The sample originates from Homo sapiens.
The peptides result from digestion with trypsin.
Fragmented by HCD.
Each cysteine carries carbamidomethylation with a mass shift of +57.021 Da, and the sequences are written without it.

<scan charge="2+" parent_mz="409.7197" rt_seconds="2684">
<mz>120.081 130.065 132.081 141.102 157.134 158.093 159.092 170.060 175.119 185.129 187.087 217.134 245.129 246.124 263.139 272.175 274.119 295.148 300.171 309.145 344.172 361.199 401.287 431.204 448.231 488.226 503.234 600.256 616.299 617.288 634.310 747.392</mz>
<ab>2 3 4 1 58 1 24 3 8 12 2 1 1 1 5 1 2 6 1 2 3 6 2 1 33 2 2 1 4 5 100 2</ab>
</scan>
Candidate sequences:
1) ALWSWR, near certain
Formula: C40H55N11O8
Mass error: +1.6 ppm
Share of listed intensity explained: 89%
Cleavages seen: 5 of 5
Protein match: Mitochondrial S-adenosylmethionine carrier protein (SLC25A26, Q70HW3)
Protein positions: 167-172
Species: Homo sapiens
Precursor neutral mass: 817.425 Da
Order taken from the database: none
What each peak is: {"y4": 634.310, "a2": 157.134, "y3": 448.231, "immonium W": 159.092, "b2": 185.129, "y1": 175.119, "y2": 361.199, "y4-NH3": 617.288, "y4-H2O": 616.299, "y2-NH3": 344.172, "y4-NH3^2": 309.145, "WS internal": 274.119, "y5": 747.392, "y1-NH3": 158.093, "LW internal": 300.171, "WS-CO internal": 246.124, "LW-CO internal": 272.175, "y3-NH3": 431.204}